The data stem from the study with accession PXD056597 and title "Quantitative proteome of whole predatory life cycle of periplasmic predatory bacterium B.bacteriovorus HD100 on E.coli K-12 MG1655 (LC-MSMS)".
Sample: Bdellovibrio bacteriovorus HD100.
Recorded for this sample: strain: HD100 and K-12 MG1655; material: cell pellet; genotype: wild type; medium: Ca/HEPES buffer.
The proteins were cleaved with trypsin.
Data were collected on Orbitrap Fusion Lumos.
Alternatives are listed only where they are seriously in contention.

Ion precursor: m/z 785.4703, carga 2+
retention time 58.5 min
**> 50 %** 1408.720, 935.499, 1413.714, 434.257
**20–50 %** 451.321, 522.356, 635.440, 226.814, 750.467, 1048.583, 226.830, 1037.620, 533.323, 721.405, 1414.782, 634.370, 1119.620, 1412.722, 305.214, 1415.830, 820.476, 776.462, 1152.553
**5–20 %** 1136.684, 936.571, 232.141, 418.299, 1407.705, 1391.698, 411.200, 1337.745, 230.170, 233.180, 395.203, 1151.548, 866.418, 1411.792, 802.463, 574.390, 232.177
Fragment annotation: 935.499: b6, 434.257: b1, 451.321: y1, 522.356: y2, 635.440: y3, 750.467: y4, 1048.583: b7, 1037.620: y7, 533.323: b2, 721.405: b4, 634.370: b3, 1119.620: b8, 305.214: intact tag, 820.476: b5, 776.462: parent-H2O^2+, 1136.684: y8, 936.571: y6, 802.463: b5-H2O
Best match: (+304.21)-EVTSVDIAK(+304.21), very strong
Formula: C57[13C]14H122N12[15N]4O22
Monoisotopic mass: 1568.9271 Da
Error: -0.7 ppm
Bond coverage: 8 of 8
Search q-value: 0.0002
Protein's organism: Bdellovibrio bacteriovorus